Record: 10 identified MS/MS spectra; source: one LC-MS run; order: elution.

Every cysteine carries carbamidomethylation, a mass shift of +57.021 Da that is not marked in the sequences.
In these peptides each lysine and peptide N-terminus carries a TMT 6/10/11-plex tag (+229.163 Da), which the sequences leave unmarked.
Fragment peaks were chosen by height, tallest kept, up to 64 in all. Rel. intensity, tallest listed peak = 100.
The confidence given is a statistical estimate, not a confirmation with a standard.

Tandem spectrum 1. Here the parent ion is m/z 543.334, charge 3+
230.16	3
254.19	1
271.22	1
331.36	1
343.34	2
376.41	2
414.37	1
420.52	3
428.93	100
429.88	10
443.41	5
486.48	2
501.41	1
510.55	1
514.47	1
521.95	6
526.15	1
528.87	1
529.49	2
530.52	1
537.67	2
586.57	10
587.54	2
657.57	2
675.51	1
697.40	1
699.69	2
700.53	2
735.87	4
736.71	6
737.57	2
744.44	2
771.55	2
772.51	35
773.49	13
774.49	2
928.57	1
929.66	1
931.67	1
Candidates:
1. TVVGAN[Deamidated]NRPLK (confidence 0.90)
Formula: C66[13C]8H128N18[15N]2O20
Calculated mass: 1626.9823 Da
Explained intensity: 70%
Bonds covered: 4 of 10
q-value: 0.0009
Observed mass: 1626.980 Da
Annotation:
428.93 y5^2+
529.49 b3
537.67 prec-H2O^3+
586.57 y3
587.54 y3 isotope
657.57 b5
772.51 b6
773.49 b6 isotope

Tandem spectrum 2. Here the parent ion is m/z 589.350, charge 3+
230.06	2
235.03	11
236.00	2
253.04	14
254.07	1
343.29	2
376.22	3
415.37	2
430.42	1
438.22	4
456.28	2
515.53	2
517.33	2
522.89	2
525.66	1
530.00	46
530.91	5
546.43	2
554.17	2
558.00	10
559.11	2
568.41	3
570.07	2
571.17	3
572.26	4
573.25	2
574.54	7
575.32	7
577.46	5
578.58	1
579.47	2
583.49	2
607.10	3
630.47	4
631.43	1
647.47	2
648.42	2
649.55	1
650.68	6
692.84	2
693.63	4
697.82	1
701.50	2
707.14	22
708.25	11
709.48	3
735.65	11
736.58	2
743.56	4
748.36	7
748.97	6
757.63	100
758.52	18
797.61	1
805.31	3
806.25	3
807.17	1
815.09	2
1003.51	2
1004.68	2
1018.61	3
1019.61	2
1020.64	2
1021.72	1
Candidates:
1. GMVLAKPGSITPH (confidence 0.99)
Formula: C74[13C]8H138N18[15N]2O20S
Calculated mass: 1765.0326 Da
Explained intensity: 52%
Bonds covered: 6 of 12
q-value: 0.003
From protein: Elongation factor Tu (tuf, P33171)
Position in protein: 300-312
Observed mass: 1765.028 Da
Annotation:
235.03 y2-H2O
253.04 y2
517.33 b3
530.00 b6^2+
607.10 b8^2+
630.47 b4
631.43 b4 isotope
707.14 b10^2+
757.63 b11^2+

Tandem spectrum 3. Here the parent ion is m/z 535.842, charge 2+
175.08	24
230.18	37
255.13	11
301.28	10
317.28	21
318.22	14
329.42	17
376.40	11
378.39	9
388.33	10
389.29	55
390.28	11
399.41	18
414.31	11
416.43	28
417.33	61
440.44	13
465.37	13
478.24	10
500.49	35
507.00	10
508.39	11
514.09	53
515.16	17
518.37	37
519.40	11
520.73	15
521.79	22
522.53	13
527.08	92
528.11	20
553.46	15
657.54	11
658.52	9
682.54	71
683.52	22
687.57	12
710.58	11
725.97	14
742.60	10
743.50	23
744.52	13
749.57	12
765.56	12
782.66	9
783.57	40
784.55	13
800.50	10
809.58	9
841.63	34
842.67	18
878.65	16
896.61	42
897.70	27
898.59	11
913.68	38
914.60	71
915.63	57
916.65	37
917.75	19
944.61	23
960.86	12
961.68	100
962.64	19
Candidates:
1. PILETLR (confidence 0.99)
Formula: C46[13C]4H88N11[15N]O13
Calculated mass: 1069.6698 Da
Explained intensity: 33%
Bonds covered: 6 of 6
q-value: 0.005
From protein: Uroporphyrinogen decarboxylase (hemE, P16891)
Position in protein: 127-133
Observed mass: 1069.669 Da
Annotation:
175.08 y1
389.29 y3
390.28 y3 isotope
440.44 b2
518.37 y4
519.40 y4 isotope
527.08 prec-H2O^2+
553.46 b3
682.54 b4
683.52 b4 isotope
744.52 y6
765.56 b5-H2O
783.57 b5
784.55 b5 isotope
878.65 b6-H2O
896.61 b6
897.70 b6 isotope

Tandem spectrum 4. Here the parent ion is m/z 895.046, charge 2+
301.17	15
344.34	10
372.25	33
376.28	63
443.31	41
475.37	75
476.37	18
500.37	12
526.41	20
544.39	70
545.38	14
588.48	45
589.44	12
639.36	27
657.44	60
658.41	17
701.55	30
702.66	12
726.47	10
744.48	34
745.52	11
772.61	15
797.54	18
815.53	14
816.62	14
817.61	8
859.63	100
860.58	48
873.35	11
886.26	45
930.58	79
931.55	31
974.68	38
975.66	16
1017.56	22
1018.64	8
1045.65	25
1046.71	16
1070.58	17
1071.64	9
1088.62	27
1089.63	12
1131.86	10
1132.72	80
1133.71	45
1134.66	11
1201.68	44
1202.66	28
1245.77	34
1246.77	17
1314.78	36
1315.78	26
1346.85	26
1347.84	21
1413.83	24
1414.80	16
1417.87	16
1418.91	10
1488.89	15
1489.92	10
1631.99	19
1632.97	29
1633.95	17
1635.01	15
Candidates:
1. AAATISAN[Deamidated]SALIVK (confidence 0.99)
Formula: C74[13C]8H143N17[15N]2O24
Calculated mass: 1788.0762 Da
Explained intensity: 92%
Bonds covered: 13 of 13
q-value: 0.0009
From protein: Allophycocyanin beta chain (apcB, P06113)
Position in protein: 40-53
Observed mass: 1788.077 Da
Annotation:
301.17 b1
344.34 a2
372.25 b2
376.28 y1
443.31 b3
475.37 y2
476.37 y2 isotope
526.41 b4-H2O
544.39 b4
545.38 b4 isotope
588.48 y3
589.44 y3 isotope
639.36 b5-H2O
657.44 b5
658.41 b5 isotope
701.55 y4
702.66 y4 isotope
726.47 b6-H2O
744.48 b6
745.52 b6 isotope
772.61 y5
797.54 b7-H2O
815.53 b7
859.63 y6
860.58 y6 isotope
886.26 prec-H2O^2+
930.58 b8
931.55 b8 isotope
974.68 y7
975.66 y7 isotope
1017.56 b9
1018.64 b9 isotope
1045.65 y8
1046.71 y8 isotope
1070.58 b10-H2O
1071.64 b10-H2O isotope
1088.62 b10
1089.63 b10 isotope
1132.72 y9
1133.71 y9 isotope
1201.68 b11
1202.66 b11 isotope
1245.77 y10
1246.77 y10 isotope
1314.78 b12
1315.78 b12 isotope
1346.85 y11
1347.84 y11 isotope
1413.83 b13
1414.80 b13 isotope
1417.87 y12
1418.91 y12 isotope
1488.89 y13
1489.92 y13 isotope

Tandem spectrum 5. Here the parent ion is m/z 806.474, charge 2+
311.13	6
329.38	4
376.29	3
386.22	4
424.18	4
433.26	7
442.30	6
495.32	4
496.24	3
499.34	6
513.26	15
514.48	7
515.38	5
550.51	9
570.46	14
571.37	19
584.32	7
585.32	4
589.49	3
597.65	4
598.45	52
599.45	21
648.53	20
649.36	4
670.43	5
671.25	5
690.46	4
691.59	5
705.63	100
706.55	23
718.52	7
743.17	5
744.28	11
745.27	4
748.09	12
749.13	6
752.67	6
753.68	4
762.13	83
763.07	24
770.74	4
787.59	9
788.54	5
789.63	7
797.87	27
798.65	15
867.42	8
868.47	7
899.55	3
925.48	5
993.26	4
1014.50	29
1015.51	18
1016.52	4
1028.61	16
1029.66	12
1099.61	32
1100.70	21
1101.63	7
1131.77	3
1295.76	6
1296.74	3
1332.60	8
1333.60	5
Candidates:
1. RLVPGFEAPVNLA (confidence 0.99)
Formula: C72[13C]4H123N18[15N]O19
Calculated mass: 1610.9347 Da
Explained intensity: 60%
Bonds covered: 9 of 12
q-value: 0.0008
Observed mass: 1610.933 Da
Annotation:
386.22 b1
495.32 y5-H2O
499.34 b2
513.26 y5
550.51 b8^2+
570.46 a3
584.32 y6
585.32 y6 isotope
598.45 b3
599.45 b3 isotope
648.53 b10^2+
705.63 b11^2+
762.13 b12^2+
899.55 b6
1014.50 y10
1015.51 y10 isotope
1028.61 b7
1029.66 b7 isotope
1099.61 b8
1100.70 b8 isotope
1295.76 b10
1296.74 b10 isotope

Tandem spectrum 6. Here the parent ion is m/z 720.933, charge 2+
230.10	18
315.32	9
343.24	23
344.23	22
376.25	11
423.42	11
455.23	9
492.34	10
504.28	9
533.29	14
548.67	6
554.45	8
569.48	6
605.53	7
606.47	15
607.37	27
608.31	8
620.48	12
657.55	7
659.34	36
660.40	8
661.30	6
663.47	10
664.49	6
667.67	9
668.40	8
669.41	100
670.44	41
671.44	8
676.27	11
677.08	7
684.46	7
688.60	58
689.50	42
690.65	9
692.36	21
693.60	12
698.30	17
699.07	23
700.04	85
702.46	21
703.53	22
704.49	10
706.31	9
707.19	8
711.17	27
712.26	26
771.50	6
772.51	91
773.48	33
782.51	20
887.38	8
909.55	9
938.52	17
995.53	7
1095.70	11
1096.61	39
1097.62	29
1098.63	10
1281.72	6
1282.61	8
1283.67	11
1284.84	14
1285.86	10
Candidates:
1. NPLN[Deamidated]LPWK (confidence 0.98)
Formula: C63[13C]8H111N13[15N]2O16
Calculated mass: 1439.8542 Da
Explained intensity: 32%
Bonds covered: 5 of 7
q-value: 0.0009
Observed mass: 1439.851 Da
Annotation:
344.23 b1
376.25 y1
423.42 b2-H2O
554.45 b3
659.34 y3
660.40 y3 isotope
669.41 b4
670.44 b4 isotope
772.51 y4
773.48 y4 isotope
782.51 b5

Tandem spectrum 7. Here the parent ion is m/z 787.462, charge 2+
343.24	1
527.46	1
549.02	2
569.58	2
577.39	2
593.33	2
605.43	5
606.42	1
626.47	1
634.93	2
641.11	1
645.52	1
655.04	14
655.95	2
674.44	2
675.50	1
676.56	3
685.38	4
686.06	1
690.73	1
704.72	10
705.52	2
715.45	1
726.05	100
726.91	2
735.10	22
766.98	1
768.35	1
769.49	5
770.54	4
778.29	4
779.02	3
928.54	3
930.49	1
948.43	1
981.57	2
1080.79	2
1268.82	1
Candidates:
1. IALVNAGIVGMTVS (confidence 0.90)
Formula: C67[13C]4H125N16[15N]O20S
Calculated mass: 1572.9112 Da
Explained intensity: 3%
Bonds covered: 3 of 13
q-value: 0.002
From protein: Nitrogen regulatory protein P-II (glnB, P0A3F4)
Position in protein: 18-31
Observed mass: 1572.909 Da
Annotation:
593.33 y6
981.57 b8
1080.79 b9
1268.82 b11

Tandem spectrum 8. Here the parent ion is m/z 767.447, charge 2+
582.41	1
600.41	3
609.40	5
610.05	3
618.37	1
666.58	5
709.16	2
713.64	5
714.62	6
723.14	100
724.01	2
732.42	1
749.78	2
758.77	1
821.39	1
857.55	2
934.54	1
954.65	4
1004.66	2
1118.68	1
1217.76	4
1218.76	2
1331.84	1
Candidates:
1. IGSLLGSFNVNIA (confidence 0.90)
Formula: C67[13C]4H117N16[15N]O20
Calculated mass: 1532.8765 Da
Explained intensity: 14%
Bonds covered: 7 of 12
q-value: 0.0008
From protein: D-3-phosphoglycerate dehydrogenase (Synpcc7942_1501, Q31N38)
Position in protein: 489-501
Observed mass: 1532.879 Da
Annotation:
582.41 b4-H2O
600.41 b4
713.64 b5
857.55 b7
1004.66 b8
1118.68 b9
1217.76 b10
1218.76 b10 isotope
1331.84 b11

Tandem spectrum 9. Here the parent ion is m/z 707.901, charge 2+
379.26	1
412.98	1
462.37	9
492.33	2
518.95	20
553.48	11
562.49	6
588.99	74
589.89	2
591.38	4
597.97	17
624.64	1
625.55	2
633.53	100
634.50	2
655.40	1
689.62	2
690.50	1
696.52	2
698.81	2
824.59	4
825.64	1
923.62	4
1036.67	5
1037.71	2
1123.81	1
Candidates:
1. ANPLAQVLSAAM (confidence 0.90)
Formula: C59[13C]4H108N15[15N]O18S
Calculated mass: 1413.7853 Da
Explained intensity: 9%
Bonds covered: 4 of 11
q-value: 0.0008
From protein: 3-isopropylmalate dehydrogenase (leuB, Q31N34)
Position in protein: 295-306
Observed mass: 1413.787 Da
Annotation:
379.26 y4
492.33 y5
591.38 y6
696.52 b5
824.59 b6
825.64 b6 isotope
923.62 b7
1036.67 b8
1037.71 b8 isotope

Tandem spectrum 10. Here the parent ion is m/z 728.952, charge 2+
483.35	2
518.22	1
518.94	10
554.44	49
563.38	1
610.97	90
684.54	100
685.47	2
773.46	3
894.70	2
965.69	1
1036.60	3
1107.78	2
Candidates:
1. EVLLPIAAALFA (confidence 0.90)
Formula: C68[13C]4H118N13[15N]O17
Calculated mass: 1455.8904 Da
Explained intensity: 46%
Bonds covered: 5 of 11
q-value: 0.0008
Observed mass: 1455.889 Da
Annotation:
518.94 b8^2+
563.38 y6
684.54 b4
685.47 b4 isotope
773.46 y8
894.70 b6
965.69 b7
1036.60 b8
1107.78 b9

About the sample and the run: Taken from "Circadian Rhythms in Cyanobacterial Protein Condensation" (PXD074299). The biological material was derived from Synechococcus elongatus PCC 7942 = FACHB-805. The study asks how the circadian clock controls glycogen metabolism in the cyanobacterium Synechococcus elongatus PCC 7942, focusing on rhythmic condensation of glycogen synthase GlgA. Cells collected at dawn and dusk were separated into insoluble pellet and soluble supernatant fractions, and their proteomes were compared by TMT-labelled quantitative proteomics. Experimental condition: strain: PCC 7942; time: dusk; extract: insoluble pellet fraction. Digested with trypsin. These are CID spectra acquired on Orbitrap Fusion Lumos. Fragment masses are of low resolution, good to about 0.5 m/z.